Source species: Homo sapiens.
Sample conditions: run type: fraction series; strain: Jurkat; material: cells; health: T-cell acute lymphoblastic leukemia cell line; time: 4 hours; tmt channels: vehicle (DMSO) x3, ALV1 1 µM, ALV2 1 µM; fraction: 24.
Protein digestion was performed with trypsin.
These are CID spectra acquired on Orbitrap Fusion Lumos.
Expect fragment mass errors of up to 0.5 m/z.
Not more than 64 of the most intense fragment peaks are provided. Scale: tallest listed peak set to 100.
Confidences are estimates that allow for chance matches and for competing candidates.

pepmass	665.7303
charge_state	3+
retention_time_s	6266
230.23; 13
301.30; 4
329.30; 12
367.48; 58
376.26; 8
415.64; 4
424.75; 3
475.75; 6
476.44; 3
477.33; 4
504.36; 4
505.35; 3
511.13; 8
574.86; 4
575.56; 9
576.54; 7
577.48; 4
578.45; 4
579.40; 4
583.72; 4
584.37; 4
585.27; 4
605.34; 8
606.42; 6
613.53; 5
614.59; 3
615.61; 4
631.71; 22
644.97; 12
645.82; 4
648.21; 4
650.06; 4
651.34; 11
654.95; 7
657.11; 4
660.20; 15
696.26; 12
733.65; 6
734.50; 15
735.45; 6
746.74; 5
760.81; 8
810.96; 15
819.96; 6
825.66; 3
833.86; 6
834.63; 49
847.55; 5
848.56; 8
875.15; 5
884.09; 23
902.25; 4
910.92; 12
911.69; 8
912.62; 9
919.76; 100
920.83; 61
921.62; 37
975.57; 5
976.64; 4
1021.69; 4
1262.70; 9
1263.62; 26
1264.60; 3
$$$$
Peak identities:
mz,ion
301.30,a1
329.30,b1
367.48,y2++
376.26,y1
476.44,b2
511.13,y5++
605.34,b3
631.71,y7++ or b9++
696.26,y8++
733.65,y2
734.50,b4
735.45,b4 M+1
760.81,y9++
847.55,b5
848.56,y3
975.57,b6
1262.70,b9
Top hit: [TMT6plex]-VFEELQATDK[TMT6plex]K[TMT6plex]
Match confidence: near certain
Also possible: none close
Elemental formula: C82[13C]12H154N17[15N]3O26; Calculated monoisotopic mass: 1994.1657 Da; Precursor mass error: +1.7 ppm; Bond coverage: 9 of 10; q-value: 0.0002; Precursor neutral mass: 1994.169 Da; Residues the ladder does not order: A7-T8